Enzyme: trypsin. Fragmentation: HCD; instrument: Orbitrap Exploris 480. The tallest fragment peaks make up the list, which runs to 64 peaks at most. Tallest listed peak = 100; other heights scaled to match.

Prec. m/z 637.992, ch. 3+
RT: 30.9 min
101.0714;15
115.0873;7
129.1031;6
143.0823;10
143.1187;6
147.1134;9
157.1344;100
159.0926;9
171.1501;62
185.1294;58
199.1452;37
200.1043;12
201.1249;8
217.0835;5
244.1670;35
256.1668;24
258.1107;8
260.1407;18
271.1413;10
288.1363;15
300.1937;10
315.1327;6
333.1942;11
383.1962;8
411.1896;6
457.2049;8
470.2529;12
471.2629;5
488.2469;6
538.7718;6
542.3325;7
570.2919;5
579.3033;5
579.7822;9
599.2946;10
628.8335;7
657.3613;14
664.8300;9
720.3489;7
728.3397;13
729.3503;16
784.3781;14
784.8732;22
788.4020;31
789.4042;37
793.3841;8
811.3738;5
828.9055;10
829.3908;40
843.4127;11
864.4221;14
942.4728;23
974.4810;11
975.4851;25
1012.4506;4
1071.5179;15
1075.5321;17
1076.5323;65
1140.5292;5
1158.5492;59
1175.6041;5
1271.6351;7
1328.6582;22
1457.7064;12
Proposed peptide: ALAAQEGISELTEEHWK
Chance of being right: 99%
Runners-up: nothing close
Modifications: none | Chemical formula: C84H130N22O29 | Monoisotopic mass: 1910.9374 Da | Share of listed intensity explained: 57% | Residues whose order the peaks leave open: A1-L2
Fragment assignments: Imm-Q 101.07 | internal AA-CO 115.09 | y(1)-H2O 129.10 | internal AA 143.08 | y(1) 147.11 | a(2) 157.13 | Imm-W 159.09 | b(2) 185.13 | internal AQ 200.10 | internal IS 201.12 | internal SE 217.08 | b(3) 256.17 | internal QE 258.11 | internal AAQ 271.14 | internal QEG 315.13 | y(2) 333.19 | y(3) 470.25 | y(9)(2+) 579.78 | y(4) 599.29 | y(11)(2+) 664.83 | y(12)-H2O(2+) 720.35 | y(5) 728.34 | y(12)(2+) 729.35 | y(13)-H2O(2+) 784.38 | y(13)-NH3(2+) 784.87 | y(13)(2+) 793.38 | y(6)-H2O 811.37 | y(14)(2+) 828.91 | y(6) 829.39 | y(15)(2+) 864.42 | y(7) 942.47 | y(8) 1071.52 | y(9)-H2O 1140.53 | y(9) 1158.55 | y(10) 1271.64 | y(11) 1328.66 | y(12) 1457.71
Likely co-fragmented peptide: VVTWMDQGLPK (2+, m/z 637.34): b(2) 199.15 | y(2) 244.17 | b(3) 300.19 | y(5) 542.33 | y(6) 657.36 | y(7) 788.40 | y(8) 974.48 | y(9) 1075.53